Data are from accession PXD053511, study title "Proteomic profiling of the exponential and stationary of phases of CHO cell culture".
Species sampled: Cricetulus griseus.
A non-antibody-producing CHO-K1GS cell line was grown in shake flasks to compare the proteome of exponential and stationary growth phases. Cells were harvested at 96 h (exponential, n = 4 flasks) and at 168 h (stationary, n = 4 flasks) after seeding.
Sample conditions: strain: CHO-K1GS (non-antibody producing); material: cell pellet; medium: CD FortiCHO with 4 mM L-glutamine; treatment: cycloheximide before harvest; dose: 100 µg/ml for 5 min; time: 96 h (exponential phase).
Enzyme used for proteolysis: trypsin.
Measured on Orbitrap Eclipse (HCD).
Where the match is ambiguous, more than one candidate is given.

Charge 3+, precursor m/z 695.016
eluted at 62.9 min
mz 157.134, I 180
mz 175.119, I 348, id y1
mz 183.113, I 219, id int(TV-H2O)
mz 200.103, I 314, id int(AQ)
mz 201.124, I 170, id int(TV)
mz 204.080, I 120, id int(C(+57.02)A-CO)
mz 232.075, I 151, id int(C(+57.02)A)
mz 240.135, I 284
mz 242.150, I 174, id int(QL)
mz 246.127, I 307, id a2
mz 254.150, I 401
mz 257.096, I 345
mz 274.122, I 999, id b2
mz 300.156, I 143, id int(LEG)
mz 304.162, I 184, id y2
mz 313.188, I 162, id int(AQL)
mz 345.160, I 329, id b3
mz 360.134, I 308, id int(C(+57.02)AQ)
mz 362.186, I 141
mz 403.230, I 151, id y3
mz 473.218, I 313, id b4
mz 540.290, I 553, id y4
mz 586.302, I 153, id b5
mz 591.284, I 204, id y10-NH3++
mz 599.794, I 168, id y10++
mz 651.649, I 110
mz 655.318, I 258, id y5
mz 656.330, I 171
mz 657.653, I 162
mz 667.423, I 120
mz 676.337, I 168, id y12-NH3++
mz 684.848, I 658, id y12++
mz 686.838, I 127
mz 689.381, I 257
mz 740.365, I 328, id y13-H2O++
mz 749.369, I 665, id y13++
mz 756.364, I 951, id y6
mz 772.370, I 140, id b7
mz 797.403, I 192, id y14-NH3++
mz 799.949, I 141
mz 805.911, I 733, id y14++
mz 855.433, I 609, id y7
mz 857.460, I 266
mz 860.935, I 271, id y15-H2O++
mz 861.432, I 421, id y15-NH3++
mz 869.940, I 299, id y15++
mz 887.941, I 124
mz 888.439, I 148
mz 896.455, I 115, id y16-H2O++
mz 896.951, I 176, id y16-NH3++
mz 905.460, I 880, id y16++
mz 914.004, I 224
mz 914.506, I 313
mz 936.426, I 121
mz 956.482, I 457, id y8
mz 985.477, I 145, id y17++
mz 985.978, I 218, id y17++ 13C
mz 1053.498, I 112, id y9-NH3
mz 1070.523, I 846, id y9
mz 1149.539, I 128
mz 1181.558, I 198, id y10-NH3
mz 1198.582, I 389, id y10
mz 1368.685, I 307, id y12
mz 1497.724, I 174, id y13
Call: LC(+57.02)AQLEGLQNTVTDHVER
Est. probability: 0.99
Modifications: carbamidomethylation on C2
Elemental formula: C86H143N27O31S
Calculated mass: 2082.0164 Da
Matched intensity: 80%
Observed mass: 2082.026 Da
Order not shown by the fragments: none